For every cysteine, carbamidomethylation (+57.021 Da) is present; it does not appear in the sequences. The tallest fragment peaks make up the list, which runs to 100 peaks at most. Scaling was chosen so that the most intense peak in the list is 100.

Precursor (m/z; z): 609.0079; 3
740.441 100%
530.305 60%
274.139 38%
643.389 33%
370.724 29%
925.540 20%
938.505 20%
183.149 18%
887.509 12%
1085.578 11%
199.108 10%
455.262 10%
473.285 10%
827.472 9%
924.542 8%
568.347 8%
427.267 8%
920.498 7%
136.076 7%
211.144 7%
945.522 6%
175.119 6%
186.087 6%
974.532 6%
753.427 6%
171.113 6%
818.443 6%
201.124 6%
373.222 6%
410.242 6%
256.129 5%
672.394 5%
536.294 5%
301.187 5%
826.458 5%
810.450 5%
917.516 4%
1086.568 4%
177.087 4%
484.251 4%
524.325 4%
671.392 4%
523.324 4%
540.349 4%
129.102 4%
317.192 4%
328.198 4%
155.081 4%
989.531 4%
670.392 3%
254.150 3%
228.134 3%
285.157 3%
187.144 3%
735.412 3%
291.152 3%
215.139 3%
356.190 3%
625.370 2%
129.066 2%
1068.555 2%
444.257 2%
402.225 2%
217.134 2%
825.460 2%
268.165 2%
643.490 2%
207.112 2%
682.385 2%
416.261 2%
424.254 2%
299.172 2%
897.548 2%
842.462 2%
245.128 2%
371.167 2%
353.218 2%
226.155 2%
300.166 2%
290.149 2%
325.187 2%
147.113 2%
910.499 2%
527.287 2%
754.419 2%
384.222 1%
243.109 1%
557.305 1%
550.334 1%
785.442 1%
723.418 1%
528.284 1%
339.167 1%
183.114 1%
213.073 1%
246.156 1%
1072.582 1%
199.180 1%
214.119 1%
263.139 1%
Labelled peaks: 175.119 -> y1, 246.156 -> y2, 317.192 -> y3, 416.261 -> y4, 473.285 -> y5, 530.305 -> y6, 643.389 -> y7, 740.441 -> y8, 370.724 -> y8 2+, 887.509 -> y9, 444.257 -> y9 2+, 1072.582 -> y11, 735.412 -> y16 2+, 129.066 -> b2, 299.172 -> b4, 356.190 -> b5, 455.262 -> b6, 568.347 -> b7, 625.370 -> b8, 682.385 -> b9, 753.427 -> b10, 810.450 -> b11, 938.505 -> b12, 1085.578 -> b13, 300.166 -> y3-NH3, 723.418 -> y8-NH3, 528.284 -> y11-NH3 2+, 550.334 -> b7-H2O, 920.498 -> b12-H2O, 1068.555 -> b13-NH3, 328.198 -> a5, 427.267 -> a6, 540.349 -> a7, 171.113 -> internal-GL, 183.149 -> internal-PL-CO, 186.087 -> internal-GQ, 211.144 -> internal-PL, 214.119 -> internal-GGV, 217.134 -> internal-FP-CO, 228.134 -> internal-GLG, 243.109 -> internal-GGAG, 245.128 -> internal-FP, 268.165 -> internal-PLG, 285.157 -> internal-GLGG, 325.187 -> internal-PLGG, 424.254 -> internal-PLGGV
Putative peptide: AGLGGVLGGAGQFPLGGVAAR
ID confidence: firm, 99%
Calculated monoisotopic mass: 1824.0006 Da; Precursor error: +0.7 ppm; Bonds covered: 18 of 20; Source protein: Elastin (ELN, P15502); Residues: 742-762

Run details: Species: Homo sapiens. Experimental condition: material: lung tissue; clinical group: adjacent non-malignant lung tissue; method: nanoLC-MS/MS, Q Exactive Plus, data-dependent, label-free. How were the ions fragmented? By HCD.